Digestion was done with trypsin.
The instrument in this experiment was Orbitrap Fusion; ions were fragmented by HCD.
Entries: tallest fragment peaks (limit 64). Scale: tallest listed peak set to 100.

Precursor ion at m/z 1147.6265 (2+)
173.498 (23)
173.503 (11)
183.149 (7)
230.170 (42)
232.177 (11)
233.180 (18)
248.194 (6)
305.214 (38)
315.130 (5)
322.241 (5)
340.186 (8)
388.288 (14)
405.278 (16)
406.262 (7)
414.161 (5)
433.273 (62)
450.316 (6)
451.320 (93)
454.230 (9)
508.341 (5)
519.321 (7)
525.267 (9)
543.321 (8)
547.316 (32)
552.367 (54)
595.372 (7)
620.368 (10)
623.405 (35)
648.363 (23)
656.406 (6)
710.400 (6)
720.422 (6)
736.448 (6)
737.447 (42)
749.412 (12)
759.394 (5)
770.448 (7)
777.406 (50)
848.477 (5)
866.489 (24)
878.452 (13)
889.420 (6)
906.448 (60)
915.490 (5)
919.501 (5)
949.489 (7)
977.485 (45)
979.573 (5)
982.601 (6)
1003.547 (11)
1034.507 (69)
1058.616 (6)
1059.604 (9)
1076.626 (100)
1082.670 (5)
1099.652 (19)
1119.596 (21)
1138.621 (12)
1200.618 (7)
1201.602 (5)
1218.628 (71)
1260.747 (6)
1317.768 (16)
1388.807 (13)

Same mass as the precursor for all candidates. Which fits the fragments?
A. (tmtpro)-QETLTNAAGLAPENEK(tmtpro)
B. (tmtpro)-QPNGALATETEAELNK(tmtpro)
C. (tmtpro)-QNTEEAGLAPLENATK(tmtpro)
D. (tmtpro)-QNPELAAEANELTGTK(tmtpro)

Answer C: (tmtpro)-QNTEEAGLAPLENATK(tmtpro). Counting the matched b and y ions gives 2 for A, 2 for B, 18 for C and 4 for D.

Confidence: very high, 99%
Fragment assignments: intact tag 305.214; int ENA 315.130; int PLE 340.186; a1 405.278; b1 433.273; y1 451.320; int PLEN 454.230; a2 519.321; int PLENA 525.267; b2 547.316; y2 552.367; a3 620.368; y3 623.405; b3 648.363; y4-NH3 720.422; y4 737.447; a4 749.412; b4-H2O 759.394; b4 777.406; y5-H2O 848.477; y5 866.489; a5 878.452; b5-NH3 889.420; b5 906.448; a6 949.489; b6 977.485; y6 979.573; b7 1034.507; y7-H2O 1058.616; y7-NH3 1059.604; y7 1076.626; precursor-H2O^2 1138.621; b9-H2O 1200.618; b9-NH3 1201.602; b9 1218.628; y9 1260.747; y10 1317.768; y11 1388.807